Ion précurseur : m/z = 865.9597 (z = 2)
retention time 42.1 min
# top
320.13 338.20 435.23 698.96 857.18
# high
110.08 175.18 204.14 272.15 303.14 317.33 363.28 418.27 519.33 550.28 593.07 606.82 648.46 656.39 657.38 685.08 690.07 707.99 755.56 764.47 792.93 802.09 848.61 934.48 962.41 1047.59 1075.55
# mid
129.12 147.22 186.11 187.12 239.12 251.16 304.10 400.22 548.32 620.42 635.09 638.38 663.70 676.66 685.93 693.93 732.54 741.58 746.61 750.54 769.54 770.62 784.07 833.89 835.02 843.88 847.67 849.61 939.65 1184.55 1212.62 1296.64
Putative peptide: YRN(deam)DKNGIIHTTIGK
Est. probability: 98%
Modifications: deamidation on N3; Molecular formula: C75H123N23O24; Share of listed intensity explained: 56%; Backbone bonds with an ion: 11 of 14; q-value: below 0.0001; Order taken from the database: Y1-R2, K5-N6, G7-I8
Fragment ions: b3 = 435.23; precursor-H2O++ = 857.18; b2 = 320.13; b4 = 550.28; b10++ = 606.82; b14++ = 792.93; b12++ = 707.99; y4 = 418.27; y6 = 656.39; y5 = 519.33; b9 = 1075.55; y2 = 204.14; b2-NH3 = 303.14; b13++ or a6 = 764.47; y3 = 317.33; immonium H = 110.08; b8 = 962.41; a9 = 1047.59; a8 = 934.48; b10 = 1212.62; y7 = 769.54; y12 or b11-NH3 = 1296.64; y1-H2O = 129.12; y9 = 939.65; y4-H2O = 400.22; y1 = 147.22; y2-H2O = 186.11; y6-H2O = 638.38

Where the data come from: The study asks whether mass spectrometry can characterise the proteome of the giant Salmonella phage SPN3US during liquid infection of Salmonella Typhimurium. Cultures were infected with phage or mock-infected with buffer and sampled at several time points after infection. Whole-cell proteins were separated by SDS-PAGE and each lane was cut into slices for LC-MS/MS. Digestion enzyme: trypsin. The experiment used Orbitrap Fusion Lumos as its mass spectrometer. Fragments were measured at unit resolution, so match them within 0.5 m/z.